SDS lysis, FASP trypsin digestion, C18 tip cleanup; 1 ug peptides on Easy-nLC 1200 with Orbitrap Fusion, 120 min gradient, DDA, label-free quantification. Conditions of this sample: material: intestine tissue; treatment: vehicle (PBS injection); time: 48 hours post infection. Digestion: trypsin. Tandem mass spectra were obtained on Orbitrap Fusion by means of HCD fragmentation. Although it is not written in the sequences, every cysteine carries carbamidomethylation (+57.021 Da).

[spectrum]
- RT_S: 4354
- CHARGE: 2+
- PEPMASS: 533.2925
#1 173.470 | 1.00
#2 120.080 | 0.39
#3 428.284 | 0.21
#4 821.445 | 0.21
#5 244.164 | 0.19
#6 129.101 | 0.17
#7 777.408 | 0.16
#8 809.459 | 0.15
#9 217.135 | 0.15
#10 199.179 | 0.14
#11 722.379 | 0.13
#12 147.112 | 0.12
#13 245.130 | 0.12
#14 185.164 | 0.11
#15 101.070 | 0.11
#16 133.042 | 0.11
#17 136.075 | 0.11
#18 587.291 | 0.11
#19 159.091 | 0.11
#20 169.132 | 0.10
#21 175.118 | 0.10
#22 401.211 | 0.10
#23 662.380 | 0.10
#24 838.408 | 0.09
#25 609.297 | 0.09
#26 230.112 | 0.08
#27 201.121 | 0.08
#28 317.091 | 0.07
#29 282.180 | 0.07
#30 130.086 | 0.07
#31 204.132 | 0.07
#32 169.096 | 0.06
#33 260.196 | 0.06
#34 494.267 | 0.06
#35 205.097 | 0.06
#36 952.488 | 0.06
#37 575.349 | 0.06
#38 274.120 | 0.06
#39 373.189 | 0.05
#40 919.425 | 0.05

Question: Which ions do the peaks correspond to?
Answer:
y1: 175.118
y4: 494.267
y5: 609.297
y6: 722.379
y7: 821.445
y8: 952.488
b2: 245.130
a2: 217.135
immonium F: 120.080

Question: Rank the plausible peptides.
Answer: LMVLDATFR
ID confidence: 0.99
Another precursor seems to contribute: VLCSSCLDSFPALK [z=3] - y1 147.112, y2 260.196, b3 373.189, y4 428.284, y5 575.349, y6 662.380, y7 777.408